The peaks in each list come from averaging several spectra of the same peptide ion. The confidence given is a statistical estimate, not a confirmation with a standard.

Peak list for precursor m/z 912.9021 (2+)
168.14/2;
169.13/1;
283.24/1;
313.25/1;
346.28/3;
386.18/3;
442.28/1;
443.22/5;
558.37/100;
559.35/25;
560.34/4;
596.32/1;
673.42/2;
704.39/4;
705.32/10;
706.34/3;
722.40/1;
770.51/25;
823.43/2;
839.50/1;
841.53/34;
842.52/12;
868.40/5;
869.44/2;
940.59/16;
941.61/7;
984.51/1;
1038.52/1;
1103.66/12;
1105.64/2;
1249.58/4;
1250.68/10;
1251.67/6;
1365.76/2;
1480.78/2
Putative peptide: QGC[+57.0215]GGDFYVAPDPTNAR
Confidence in the match: very strong, 99%
Other candidates: none
Formula: C77H113N23O27S
Bond coverage: 9 of 16
Peak assignments: {"168.14": "b2-18", "346.28": "b3", "386.18": "b4-17", "442.28": "b5-18", "443.22": "b5-17", "558.37": "y5", "559.35": "y5 isotope", "673.42": "y6", "704.39": "b7-18", "705.32": "b7-17", "706.34": "b7-17 isotope", "722.40": "b7", "770.51": "y7", "841.53": "y8", "842.52": "y8 isotope", "868.40": "b8-17", "869.44": "b8-17 isotope", "940.59": "y9", "941.61": "y9 isotope", "984.51": "b9", "1038.52": "b10-17", "1103.66": "y10", "1249.58": "b12-18", "1250.68": "y11", "1251.67": "y11 isotope", "1365.76": "y12"}

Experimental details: Taxon: Zea mays. Which fragmentation method? HCD. Expect fragment mass errors of up to 0.5 m/z.